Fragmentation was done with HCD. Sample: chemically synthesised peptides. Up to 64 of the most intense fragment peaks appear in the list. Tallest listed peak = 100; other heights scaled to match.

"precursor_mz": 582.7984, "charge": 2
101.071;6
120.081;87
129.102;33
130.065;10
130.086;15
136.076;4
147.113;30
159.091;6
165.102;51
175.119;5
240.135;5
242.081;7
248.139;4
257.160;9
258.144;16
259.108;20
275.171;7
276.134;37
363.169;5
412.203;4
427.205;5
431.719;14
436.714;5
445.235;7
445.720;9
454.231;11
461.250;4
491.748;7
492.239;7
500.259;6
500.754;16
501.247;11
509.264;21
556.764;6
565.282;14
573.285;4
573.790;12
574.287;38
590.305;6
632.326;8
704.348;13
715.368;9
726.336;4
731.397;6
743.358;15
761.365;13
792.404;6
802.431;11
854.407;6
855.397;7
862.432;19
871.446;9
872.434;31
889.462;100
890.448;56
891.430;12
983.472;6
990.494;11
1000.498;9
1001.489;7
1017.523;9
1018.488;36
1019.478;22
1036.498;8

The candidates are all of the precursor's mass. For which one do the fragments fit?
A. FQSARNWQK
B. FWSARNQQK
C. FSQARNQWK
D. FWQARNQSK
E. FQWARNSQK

A = FQSARNWQK.

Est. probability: 0.99
Assignments: imm Q 101.071, imm F 120.081, y1-H2O 129.102, y1-NH3 130.086, y1 147.113, imm W 159.091, a2 248.139, y2-H2O 257.160, y2-NH3 258.144, b2-NH3 259.108, y2 275.171, b2 276.134, b3 363.169, b7-H2O(2+) 436.714, y7(2+) 445.235, b7(2+) 445.720, y3 461.250, y8-H2O(2+) 500.259, y8-NH3(2+) 500.754, y8(2+) 509.264, b5-NH3 573.285, precursor-H2O(2+) 573.790, precursor-NH3(2+) 574.287, b5 590.305, b6 704.348, y5 731.397, y6 802.431, y7-H2O 871.446, y7-NH3 872.434, y7 889.462, a8 990.494, y8-NH3 1000.498, y8 1017.523, b8 1018.488